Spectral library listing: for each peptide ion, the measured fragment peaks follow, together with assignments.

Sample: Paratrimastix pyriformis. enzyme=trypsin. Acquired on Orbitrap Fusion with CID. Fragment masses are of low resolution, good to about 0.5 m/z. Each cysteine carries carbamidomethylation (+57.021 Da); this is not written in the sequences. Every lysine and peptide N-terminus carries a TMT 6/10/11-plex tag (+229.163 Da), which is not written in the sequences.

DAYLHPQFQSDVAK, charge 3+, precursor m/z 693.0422
226.2: 7
230.3: 2
345.2: 4 = b1
373.2: 4
376.3: 11 = y1
415.4: 11 = b5(2+)
416.3: 4
447.3: 22 = y2
448.4: 5 = y2+i
463.8: 2 = b6(2+)
472.3: 2
501.3: 5
513.6: 3
514.3: 3
527.9: 28 = b7(2+)
546.4: 18 = y3
547.4: 5 = y3+i
551.3: 3 = a3
576.6: 2
578.5: 3
579.2: 23 = b3
580.2: 9 = b3+i
587.7: 11
601.7: 19 = b8(2+)
607.4: 4
608.1: 2
610.0: 3
616.1: 8
616.9: 10
625.1: 100 = y9(2+)
651.7: 4
661.4: 13 = y4
664.3: 7
665.5: 31 = b9(2+)
681.5: 3
684.2: 3
687.3: 4
700.1: 3
703.3: 4
709.4: 2
748.4: 26 = y5
749.6: 12 = y5+i
757.7: 4
766.6: 30 = b11(2+)
785.3: 3
801.4: 11 = a5
802.7: 12
816.2: 16 = b12(2+)
829.4: 69 = b5
830.6: 37 = b5+i
851.7: 6 = b13(2+)
859.2: 11
860.5: 3
867.2: 2
876.5: 12 = y6
877.7: 5
960.5: 4
961.5: 4
962.2: 7
1023.5: 17 = y7
1024.5: 14 = y7+i
1025.6: 2
1248.9: 4
1249.9: 4
Conf.: very high

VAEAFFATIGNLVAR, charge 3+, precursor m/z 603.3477
175.2: 2 = y1
246.3: 13 = y2
345.3: 11 = y3
374.3: 4
417.2: 3
422.1: 2
447.7: 12
448.7: 12
457.9: 5 = y9(2+)
458.7: 2
483.2: 16 = b7(2+)
483.9: 2
484.8: 4
507.7: 2
510.7: 2
513.1: 2
522.3: 6
524.7: 23
525.5: 4
528.3: 2
529.4: 2
533.8: 20 = b8(2+)
537.6: 3
546.7: 3
550.3: 3
558.2: 3
567.4: 5
572.4: 14 = y5
573.5: 3 = y5+i
580.4: 10
581.3: 100 = b9-H2O(2+)
582.9: 5
584.2: 3
585.2: 7
588.6: 4
590.2: 18 = b9(2+)
591.6: 13
592.3: 2
594.1: 2
594.8: 2
597.4: 26 = precursor-H2O(3+)
600.4: 3 = b4
612.3: 5
619.0: 10 = b10(2+)
629.5: 90 = y6
633.6: 2
653.1: 2
732.4: 42 = b12(2+)
733.3: 4
742.5: 8 = y7
747.3: 16 = b5
782.0: 39 = b13(2+)
817.5: 22 = b14(2+)
818.4: 2
826.8: 4
843.5: 10 = y8
894.6: 7 = b6
895.6: 2 = b6+i
896.6: 5 = y9-H2O
965.4: 2 = b7
966.1: 2
1048.6: 7 = b8-H2O
1049.5: 2 = b8-H2O+i
1066.6: 4 = b8
Conf.: very high